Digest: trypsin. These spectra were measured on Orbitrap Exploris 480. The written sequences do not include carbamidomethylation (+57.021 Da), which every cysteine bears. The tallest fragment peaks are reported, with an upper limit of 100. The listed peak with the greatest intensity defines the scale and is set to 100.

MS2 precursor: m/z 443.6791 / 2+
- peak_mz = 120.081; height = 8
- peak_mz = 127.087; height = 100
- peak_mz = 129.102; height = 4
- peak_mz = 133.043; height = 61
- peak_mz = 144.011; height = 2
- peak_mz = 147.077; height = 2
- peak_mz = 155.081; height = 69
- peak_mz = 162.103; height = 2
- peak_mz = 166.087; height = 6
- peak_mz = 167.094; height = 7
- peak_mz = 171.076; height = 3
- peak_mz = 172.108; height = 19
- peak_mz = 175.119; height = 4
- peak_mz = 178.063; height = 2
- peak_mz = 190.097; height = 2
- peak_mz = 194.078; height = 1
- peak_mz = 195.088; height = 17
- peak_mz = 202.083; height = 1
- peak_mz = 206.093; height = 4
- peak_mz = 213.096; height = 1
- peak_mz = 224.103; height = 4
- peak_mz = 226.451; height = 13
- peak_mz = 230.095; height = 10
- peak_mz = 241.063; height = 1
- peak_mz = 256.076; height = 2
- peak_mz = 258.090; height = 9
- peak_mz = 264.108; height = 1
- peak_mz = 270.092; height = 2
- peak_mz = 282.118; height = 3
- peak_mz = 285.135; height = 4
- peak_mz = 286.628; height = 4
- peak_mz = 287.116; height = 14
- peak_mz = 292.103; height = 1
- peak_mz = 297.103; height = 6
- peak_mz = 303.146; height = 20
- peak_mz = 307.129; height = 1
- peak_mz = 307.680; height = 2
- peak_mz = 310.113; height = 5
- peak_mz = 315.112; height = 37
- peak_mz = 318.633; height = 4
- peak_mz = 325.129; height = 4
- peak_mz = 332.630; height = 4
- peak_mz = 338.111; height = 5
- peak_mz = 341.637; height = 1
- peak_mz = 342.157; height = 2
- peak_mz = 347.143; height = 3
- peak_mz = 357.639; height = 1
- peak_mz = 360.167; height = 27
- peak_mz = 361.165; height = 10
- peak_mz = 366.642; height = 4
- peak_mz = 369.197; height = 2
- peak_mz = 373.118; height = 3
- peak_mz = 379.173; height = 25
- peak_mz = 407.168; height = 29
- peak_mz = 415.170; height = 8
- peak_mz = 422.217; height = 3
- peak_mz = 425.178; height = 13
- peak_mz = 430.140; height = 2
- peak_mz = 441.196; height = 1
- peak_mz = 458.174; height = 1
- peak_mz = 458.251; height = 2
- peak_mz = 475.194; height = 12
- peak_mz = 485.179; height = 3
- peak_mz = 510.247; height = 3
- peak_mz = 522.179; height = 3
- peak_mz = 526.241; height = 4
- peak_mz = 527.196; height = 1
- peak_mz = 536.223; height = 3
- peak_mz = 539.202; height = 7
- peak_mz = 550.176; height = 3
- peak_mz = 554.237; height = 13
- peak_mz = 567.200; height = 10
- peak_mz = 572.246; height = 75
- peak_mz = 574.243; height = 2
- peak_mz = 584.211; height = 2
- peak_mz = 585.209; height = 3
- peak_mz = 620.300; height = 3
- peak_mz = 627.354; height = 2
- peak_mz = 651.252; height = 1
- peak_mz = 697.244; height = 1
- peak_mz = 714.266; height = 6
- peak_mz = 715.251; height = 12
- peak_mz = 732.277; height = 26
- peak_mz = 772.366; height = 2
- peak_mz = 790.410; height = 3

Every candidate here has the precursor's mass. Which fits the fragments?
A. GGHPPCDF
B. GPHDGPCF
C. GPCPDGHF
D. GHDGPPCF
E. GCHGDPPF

C = GPCPDGHF.

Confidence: very high
Matched peaks:
mz,ion
166.087,y1 +F
303.146,y2 +H
360.167,y3 +G
475.194,y4 +D
572.246,y5 +P
286.628,y5++
732.277,y6 +C
366.642,y6++
415.170,y7++ +P
155.081,b2 +GP
315.112,b3 +C
527.196,b5 +PD
584.211,b6 +G
285.135,y2-H2O
342.157,y3-H2O
554.237,y5-H2O
714.266,y6-H2O
357.639,y6-H2O++
297.103,b3-H2O
127.087,a2
287.116,a3
167.094,internal GH-CO
195.088,internal GH
230.095,internal PC-CO
258.090,internal PC
310.113,internal DGH
373.118,internal CPD
407.168,internal PDGH
430.140,internal CPDG
120.081,F immonium
133.043,C(cam) immonium